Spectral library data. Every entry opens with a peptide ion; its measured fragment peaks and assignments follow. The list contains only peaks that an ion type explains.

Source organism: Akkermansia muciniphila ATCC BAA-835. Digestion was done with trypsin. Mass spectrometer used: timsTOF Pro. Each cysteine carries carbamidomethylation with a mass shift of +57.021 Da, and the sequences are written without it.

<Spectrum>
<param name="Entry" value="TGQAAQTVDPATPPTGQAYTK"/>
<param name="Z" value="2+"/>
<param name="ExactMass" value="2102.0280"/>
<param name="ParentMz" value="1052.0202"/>
<mz>248.159 358.170 399.195 411.219 429.208 482.260 557.265 640.302 641.280 658.311 667.340 739.362 757.380 854.392 872.408 962.485 1040.487 1063.542 1141.546 1231.625 1232.624 1346.669 1674.825 2103.029</mz>
<i>3 1 1 1 8 2 9 5 1 9 2 8 9 1 23 35 4 2 7 2 3 4 5 100</i>
<ion>"y2" "b4" "int. QAAQ" "y3" "b5" "y4" "b6" "b7-18" "b7-17" "b7" "y6" "b8-18" "b8" "b9-18" "b9" "y9" "b11" "y10" "b12" "y12" "y12 isotope" "y13" "y16" "p"</ion>
</Spectrum>
Reliability: 0.99

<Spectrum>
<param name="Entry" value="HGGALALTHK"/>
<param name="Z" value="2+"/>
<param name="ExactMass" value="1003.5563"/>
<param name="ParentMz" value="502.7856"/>
<mz>266.161 284.172 295.151 323.145 385.218 408.236 436.228 479.271 498.302 507.265 569.340 592.353 620.349 682.421 693.399 703.387 721.395 753.461 810.479 830.461 840.448 849.489 858.457 867.501 1004.561</mz>
<i>1 4 2 2 3 2 4 2 2 7 2 2 7 2 2 8 10 1 5 2 1 1 4 12 100</i>
<ion>"y2-18" "y2" "a4" "b4" "y3" "a5" "b5" "a6" "y4" "b6" "y5" "a7" "b7" "y6" "a8" "b8-18" "b8" "y7" "y8" "a9" "b9-18" "y9-18" "b9" "y9" "p"</ion>
</Spectrum>
Reliability: 0.99